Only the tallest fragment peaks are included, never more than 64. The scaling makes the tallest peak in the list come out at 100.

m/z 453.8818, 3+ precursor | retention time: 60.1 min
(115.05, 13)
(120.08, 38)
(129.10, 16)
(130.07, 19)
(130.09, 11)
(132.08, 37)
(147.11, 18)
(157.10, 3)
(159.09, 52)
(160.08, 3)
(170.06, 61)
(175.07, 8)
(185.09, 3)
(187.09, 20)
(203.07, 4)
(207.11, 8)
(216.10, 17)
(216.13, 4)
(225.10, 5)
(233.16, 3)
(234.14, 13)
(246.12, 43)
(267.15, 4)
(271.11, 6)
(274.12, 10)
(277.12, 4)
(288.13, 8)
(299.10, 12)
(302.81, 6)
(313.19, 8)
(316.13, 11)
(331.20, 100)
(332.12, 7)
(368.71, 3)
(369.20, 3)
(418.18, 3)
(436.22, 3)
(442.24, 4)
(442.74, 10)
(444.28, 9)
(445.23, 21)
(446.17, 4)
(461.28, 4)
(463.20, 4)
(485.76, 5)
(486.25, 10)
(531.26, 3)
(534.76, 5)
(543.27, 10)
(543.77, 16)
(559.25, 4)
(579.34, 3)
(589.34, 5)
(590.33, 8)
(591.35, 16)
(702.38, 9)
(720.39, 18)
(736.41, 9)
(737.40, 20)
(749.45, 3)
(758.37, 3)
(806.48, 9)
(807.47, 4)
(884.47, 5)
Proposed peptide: SWDSFFQ(+0.98)RASK
Estimated probability: 95%
Next best: none in contention
Modifications: deamidation on Q7
Backbone bonds with an ion: 8 of 10
Species: Mus musculus
Stretches of unproven order: S1-W2, R8-A9
Fragment ions:
120.08 → imm(F)
129.10 → y1-H2O
130.09 → y1-NH3
147.11 → y1
159.09 → imm(W)
216.13 → y2-H2O
234.14 → y2
246.12 → a2
274.12 → b2
369.20 → y6²⁺
442.74 → y7²⁺
461.28 → y4
486.25 → y8²⁺
534.76 → y9-H2O²⁺
543.77 → y9²⁺
590.33 → y5
737.40 → y6
884.47 → y7

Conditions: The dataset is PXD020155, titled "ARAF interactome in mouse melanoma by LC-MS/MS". Species sampled: Mus musculus. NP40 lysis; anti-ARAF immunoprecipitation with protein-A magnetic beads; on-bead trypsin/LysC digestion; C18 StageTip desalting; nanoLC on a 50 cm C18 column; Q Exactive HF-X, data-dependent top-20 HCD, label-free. Conditions of this sample: strain: NRAS-mutated mouse melanoma cells; material: cultured melanoma cells; medium: HAM F-12 with 10% fetal bovine serum; extract: anti-ARAF immunoprecipitation, on-bead tryptic digest. The proteins underwent trypsin digestion. Acquisition details: instrument Q Exactive HF-X, fragmentation HCD.